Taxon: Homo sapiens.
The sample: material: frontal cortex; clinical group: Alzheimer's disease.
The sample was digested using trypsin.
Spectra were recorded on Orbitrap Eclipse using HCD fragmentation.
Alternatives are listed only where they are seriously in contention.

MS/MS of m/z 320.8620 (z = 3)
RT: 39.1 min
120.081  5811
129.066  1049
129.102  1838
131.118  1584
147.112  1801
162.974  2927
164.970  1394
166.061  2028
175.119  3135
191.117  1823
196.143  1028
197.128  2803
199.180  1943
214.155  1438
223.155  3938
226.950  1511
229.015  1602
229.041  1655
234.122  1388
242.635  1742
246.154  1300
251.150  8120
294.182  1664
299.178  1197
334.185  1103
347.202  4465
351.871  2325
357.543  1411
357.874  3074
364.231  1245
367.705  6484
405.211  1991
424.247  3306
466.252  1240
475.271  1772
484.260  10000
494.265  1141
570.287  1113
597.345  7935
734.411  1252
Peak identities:
175.119 → y1+
246.154 → y2+
347.202 → y3+
484.260 → y4+
242.635 → y4++
597.345 → y5+
299.178 → y5++
734.411 → y6+
367.705 → y6++
424.247 → y7++
364.231 → b3+
466.252 → y4-H2O+
234.122 → y4-NH3++
199.180 → a2+
223.155 → internal-LH-CO
251.150 → internal-LH
Putative peptide: ILHIHTAR, probability 0.99
Mods: none | Calculated monoisotopic mass: 959.5665 Da | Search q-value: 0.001 | Taxon: Homo sapiens | Observed mass: 959.564 Da | Cleavage: one end was not made by the enzyme